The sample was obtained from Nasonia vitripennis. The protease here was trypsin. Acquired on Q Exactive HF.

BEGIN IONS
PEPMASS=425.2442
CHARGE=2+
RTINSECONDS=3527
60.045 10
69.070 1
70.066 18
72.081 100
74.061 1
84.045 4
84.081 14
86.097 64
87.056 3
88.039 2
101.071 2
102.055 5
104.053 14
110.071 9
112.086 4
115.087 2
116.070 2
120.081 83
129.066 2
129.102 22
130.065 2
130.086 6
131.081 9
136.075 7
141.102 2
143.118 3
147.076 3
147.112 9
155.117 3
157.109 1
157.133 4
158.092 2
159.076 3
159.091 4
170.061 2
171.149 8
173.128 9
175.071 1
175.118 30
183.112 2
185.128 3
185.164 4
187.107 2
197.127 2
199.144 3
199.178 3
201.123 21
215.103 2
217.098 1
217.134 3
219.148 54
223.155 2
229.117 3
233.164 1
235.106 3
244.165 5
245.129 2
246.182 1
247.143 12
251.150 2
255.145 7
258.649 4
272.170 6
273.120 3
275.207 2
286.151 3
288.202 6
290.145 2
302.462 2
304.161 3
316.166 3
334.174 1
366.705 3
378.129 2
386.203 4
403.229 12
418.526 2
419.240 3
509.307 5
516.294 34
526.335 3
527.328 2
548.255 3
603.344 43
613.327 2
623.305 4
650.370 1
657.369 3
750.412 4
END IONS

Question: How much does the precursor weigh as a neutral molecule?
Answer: Neutral mass = 2 × (m/z − 1.00728) = 848.474 Da.

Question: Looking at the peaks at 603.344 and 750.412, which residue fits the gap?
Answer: Measured gap 147.068 versus residue mass 147.068: a match to phenylalanine (F).

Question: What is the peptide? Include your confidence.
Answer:
  VFSILDR (99%)

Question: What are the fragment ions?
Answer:
60.045  immonium S
72.081  immonium V
86.097  immonium L/I
88.039  immonium D
112.086  immonium R-NH3
120.081  immonium F
157.109  y1-H2O
158.092  y1-NH3
173.128  SI-CO internal
175.118  y1
183.112  SI-H2O internal
201.123  SI internal
217.098  FS-H2O internal
219.148  a2
229.117  LD internal
235.106  FS internal
247.143  b2
273.120  y2-NH3
290.145  y2
316.166  b3-H2O
334.174  b3
366.705  y6-H2O 2+
386.203  y3-NH3
403.229  y3
603.344  y5
750.412  y6

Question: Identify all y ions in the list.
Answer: y1, y2, y3, y5 and y6.

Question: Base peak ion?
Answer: The peak at m/z 72.081 belongs to immonium V, i.e. the immonium ion of valine.